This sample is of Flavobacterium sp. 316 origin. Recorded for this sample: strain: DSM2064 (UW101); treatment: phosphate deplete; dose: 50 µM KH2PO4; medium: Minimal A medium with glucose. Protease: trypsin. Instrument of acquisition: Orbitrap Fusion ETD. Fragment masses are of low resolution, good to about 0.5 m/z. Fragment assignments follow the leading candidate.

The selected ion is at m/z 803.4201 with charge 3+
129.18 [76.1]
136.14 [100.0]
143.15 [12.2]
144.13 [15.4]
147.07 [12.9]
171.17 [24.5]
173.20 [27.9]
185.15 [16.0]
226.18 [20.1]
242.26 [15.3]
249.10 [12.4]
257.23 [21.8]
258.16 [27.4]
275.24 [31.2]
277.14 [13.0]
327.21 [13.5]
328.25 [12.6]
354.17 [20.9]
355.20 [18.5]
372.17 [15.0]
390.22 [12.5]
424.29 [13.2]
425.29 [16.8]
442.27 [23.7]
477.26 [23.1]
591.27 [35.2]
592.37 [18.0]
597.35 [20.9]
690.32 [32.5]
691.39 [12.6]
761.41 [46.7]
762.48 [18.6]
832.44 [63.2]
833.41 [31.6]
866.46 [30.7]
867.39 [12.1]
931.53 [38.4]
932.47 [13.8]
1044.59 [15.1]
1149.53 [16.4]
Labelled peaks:
* 147.07 = y(1)
* 275.24 = y(2)
* 390.22 = y(3)
* 477.26 = y(4)
* 591.27 = y(5)
* 690.32 = y(6)
* 761.41 = y(7)
* 832.44 = y(8)
* 931.53 = y(9)
* 1044.59 = y(10)
* 442.27 = b(4)
* 866.46 = b(8)
* 129.18 = y(1)-H2O
* 257.23 = y(2)-H2O
* 258.16 = y(2)-NH3
* 372.17 = y(3)-H2O
* 424.29 = b(4)-H2O
* 425.29 = b(4)-NH3
* 173.20 = a(2)
* 136.14 = imm Y
* 592.37 = y(5) 13C
* 691.39 = y(6) 13C
* 762.48 = y(7) 13C
* 833.41 = y(8) 13C
* 867.39 = b(8) 13C
* 932.47 = y(9) 13C
Best match: SIKLPQQAGDYYLVAAVNSDQK
Reliability: near certain, 99%
Alternatives: none close
Matched intensity: 77%; Cleavages seen: 12 of 21; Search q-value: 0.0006; Neutral mass: 2407.238 Da; Residues whose order the peaks leave open: S1-L4, P5-A8, G9-Y12